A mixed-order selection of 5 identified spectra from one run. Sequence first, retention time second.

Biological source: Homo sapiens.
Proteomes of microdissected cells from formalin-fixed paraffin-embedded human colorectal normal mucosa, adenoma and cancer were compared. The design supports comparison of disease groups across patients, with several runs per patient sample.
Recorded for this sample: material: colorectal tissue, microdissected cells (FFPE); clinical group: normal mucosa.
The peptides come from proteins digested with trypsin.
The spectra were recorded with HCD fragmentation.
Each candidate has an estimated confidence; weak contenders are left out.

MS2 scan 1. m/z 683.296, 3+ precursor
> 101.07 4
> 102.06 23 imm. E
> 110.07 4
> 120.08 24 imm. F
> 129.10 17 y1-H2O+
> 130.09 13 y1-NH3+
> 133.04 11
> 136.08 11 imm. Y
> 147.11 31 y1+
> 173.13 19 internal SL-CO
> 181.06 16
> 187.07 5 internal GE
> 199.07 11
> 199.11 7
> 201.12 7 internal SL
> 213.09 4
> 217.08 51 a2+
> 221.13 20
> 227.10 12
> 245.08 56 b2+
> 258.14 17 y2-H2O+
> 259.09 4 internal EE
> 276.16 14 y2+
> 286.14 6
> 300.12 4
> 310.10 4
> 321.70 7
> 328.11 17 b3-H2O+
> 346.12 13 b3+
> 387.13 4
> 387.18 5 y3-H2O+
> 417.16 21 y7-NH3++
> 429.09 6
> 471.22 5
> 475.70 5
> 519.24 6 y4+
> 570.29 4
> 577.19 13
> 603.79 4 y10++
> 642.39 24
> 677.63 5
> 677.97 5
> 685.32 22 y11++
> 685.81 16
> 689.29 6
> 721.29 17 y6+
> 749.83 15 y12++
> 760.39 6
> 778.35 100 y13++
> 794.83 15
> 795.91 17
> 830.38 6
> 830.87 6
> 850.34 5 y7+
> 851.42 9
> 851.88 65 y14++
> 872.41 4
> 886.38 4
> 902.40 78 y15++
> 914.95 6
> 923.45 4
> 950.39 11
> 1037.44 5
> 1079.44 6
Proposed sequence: DETFGEYRSLESDNEEK - secure, 99%
RT (min): 102.5

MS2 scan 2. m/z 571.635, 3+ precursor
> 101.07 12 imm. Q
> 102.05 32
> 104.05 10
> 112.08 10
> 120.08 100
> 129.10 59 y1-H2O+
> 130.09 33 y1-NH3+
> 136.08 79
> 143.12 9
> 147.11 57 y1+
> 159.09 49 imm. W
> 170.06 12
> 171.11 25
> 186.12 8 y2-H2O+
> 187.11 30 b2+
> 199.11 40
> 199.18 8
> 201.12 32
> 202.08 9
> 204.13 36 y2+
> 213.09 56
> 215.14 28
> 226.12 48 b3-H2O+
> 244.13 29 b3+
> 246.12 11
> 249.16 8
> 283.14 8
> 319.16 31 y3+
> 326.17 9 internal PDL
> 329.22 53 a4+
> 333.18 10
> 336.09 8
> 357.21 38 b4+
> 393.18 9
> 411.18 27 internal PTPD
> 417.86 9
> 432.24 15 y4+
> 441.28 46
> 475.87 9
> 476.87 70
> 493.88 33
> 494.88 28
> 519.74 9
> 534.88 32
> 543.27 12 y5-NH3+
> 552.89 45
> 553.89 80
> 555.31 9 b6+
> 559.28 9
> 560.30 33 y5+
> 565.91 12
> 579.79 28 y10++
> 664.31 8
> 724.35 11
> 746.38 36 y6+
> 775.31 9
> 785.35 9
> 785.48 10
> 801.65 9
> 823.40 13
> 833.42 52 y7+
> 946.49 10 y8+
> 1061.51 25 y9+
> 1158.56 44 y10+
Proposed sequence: VSGLPTPDLSWQLDGK - secure, 99%
RT (min): 179.3

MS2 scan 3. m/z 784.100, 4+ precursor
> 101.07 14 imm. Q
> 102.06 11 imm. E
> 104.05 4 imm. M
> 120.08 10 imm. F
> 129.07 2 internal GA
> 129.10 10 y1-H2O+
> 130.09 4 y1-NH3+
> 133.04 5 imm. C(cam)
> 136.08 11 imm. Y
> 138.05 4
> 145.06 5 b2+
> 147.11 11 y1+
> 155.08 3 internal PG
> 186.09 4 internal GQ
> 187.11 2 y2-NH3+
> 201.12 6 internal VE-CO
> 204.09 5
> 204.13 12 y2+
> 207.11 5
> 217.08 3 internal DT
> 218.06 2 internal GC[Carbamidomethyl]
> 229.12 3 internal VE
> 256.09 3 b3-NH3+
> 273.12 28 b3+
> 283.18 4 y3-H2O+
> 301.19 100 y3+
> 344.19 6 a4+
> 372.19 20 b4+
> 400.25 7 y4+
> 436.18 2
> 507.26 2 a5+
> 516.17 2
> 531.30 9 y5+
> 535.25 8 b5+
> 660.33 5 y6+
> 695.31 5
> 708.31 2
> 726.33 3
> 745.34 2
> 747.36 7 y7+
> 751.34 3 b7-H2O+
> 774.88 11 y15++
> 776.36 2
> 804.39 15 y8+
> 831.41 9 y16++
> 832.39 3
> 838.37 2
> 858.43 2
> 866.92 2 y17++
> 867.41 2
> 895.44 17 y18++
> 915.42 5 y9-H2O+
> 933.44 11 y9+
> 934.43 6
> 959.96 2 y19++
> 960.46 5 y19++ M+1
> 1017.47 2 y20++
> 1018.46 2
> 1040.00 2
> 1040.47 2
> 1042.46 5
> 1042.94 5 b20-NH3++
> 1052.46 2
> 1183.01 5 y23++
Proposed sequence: SGQVYSFGC[Carbamidomethyl]NDEGALGRDTSVEGSEMVPGK - secure, 99%
RT (min): 138.9

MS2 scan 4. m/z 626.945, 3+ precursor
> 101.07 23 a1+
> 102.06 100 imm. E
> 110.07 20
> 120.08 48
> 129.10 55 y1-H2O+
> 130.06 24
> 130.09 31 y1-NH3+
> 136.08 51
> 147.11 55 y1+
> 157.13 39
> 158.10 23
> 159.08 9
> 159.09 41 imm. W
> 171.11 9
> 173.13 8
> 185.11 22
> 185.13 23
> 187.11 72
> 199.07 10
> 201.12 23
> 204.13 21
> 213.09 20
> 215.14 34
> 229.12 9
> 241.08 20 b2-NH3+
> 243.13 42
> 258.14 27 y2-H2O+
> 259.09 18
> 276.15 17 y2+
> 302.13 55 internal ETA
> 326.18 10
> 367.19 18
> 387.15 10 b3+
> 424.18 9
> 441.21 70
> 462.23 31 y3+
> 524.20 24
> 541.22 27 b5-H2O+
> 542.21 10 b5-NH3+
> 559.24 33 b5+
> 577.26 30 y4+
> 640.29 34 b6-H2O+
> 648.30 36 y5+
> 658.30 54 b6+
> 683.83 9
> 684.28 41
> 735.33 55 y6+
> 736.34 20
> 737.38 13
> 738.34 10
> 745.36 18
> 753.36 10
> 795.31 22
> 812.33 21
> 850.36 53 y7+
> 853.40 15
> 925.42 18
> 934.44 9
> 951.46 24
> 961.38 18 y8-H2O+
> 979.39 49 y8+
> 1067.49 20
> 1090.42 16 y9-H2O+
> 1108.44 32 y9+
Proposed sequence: QEETAVLEEDSADWEK - secure, 99%
RT (min): 123.5

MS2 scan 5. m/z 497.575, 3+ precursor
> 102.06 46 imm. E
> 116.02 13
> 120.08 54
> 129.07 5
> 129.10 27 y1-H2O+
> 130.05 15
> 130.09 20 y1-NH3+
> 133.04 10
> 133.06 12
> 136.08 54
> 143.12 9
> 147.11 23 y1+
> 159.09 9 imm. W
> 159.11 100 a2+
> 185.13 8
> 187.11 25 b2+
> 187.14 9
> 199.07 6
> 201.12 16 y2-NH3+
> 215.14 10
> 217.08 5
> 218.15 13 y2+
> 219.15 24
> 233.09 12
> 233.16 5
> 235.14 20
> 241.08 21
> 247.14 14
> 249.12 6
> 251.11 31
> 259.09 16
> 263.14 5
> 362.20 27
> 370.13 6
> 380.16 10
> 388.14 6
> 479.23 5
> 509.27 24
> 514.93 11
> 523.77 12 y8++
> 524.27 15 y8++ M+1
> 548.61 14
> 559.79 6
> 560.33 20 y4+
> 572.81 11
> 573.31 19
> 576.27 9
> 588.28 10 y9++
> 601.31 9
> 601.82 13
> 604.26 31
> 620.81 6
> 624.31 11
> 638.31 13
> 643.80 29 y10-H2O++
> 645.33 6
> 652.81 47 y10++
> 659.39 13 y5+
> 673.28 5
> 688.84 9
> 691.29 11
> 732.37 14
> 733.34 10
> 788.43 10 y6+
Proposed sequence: SVEEEEQ[Deamidated]VWRAK - secure, 99%
RT (min): 87.4